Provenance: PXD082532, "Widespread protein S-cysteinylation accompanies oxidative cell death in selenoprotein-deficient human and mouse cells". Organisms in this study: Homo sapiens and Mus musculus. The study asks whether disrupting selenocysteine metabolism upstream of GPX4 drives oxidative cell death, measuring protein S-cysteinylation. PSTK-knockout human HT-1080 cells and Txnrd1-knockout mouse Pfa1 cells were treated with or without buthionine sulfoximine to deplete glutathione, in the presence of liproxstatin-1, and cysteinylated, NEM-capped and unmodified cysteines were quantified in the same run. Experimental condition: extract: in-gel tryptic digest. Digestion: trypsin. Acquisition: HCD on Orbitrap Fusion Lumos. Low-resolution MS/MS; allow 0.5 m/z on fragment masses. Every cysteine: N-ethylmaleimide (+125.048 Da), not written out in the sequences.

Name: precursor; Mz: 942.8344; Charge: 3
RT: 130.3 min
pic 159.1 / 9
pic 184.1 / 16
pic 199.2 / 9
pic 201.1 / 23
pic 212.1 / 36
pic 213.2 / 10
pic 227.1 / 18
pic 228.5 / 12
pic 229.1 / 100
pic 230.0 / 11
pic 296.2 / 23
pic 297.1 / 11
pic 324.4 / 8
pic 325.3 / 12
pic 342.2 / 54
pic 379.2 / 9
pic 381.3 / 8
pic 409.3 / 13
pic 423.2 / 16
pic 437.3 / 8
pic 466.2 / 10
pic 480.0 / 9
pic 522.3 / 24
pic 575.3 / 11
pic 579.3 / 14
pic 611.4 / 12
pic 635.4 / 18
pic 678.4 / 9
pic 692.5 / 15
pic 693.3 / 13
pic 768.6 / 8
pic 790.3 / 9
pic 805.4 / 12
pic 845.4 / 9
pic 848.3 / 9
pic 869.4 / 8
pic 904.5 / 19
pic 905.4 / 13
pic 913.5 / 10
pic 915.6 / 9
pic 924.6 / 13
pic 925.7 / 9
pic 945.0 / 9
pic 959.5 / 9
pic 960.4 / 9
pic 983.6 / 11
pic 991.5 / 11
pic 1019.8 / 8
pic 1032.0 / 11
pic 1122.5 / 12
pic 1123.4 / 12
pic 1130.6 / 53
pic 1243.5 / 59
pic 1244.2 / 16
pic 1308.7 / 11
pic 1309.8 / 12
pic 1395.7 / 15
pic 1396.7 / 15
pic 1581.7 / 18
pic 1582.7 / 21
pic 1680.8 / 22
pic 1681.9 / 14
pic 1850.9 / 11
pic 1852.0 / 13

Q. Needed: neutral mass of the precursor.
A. In daltons, 2825.481, from (m/z − 1.00728) × 3.

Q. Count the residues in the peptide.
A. It has 25 residues.

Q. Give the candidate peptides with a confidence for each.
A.
1) NNIPEPVVIGIVWSSVMSTVEWNKK, probability 0.99

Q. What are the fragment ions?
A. 229.1 [b2]; 1243.5 [y22++]; 342.2 [b3]; 212.1 [b2-NH3]; 201.1 [a2]; 1680.8 [y14]; 1582.7 [y13 iso1]; 904.5 [y7]; 1581.7 [y13]; 1395.7 [y12]; 1396.7 [y12 iso1]; 1681.9 [y14 iso1]; 905.4 [y7 iso1]; 1852.0 [y16 iso1]; 1122.5 [y9]; 1309.8 [y11 iso1]; 611.4 [y10++]; 1308.7 [y11]; 991.5 [y8]; 1850.9 [y16]; 575.3 [y4]; 1032.0 [y18++]; 466.2 [y12+++]; 159.1 [imm W]; 845.4 [b8-H2O]; 959.5 [b9-NH3]

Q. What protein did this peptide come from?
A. eIF5-mimic protein 2 (BZW1, Q7L1Q6, Homo sapiens), residues 285 to 309 (shared; other genes: 1).